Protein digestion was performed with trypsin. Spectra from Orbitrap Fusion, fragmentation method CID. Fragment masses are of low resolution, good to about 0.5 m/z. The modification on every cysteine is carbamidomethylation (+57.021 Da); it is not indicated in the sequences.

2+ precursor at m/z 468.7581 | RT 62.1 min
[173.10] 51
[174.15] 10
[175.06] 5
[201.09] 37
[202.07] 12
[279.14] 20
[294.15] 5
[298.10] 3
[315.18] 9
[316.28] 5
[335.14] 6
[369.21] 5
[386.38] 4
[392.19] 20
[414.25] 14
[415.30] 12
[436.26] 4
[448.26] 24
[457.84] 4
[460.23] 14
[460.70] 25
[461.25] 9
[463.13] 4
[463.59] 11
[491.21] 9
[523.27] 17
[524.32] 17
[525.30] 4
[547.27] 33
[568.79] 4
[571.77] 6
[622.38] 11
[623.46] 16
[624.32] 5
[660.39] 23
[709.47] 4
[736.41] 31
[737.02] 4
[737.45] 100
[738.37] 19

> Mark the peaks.
y2 +FK 294.15
y4 +AA 436.26
y5 +S 523.27
y6 +V 622.38
y7 +N 736.41
b2 +SL 201.09
b3 +N 315.18
b4 +V 414.25
b3-NH3 298.10
a2 173.10

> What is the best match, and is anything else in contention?
SLNVSAAFK
Reliability: secure, 99%
Other contenders: none found

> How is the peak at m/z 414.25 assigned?
The identity of the m/z 414.25 peak is b4: the first 4 residues (SLNV), charge 1+.

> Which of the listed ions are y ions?
y2, y4, y5, y6 and y7.

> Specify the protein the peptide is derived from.
Attractin/MKLN-like beta-propeller domain-containing protein (AB1Y20_010419, A0AB34IQQ6), residues 566 to 574.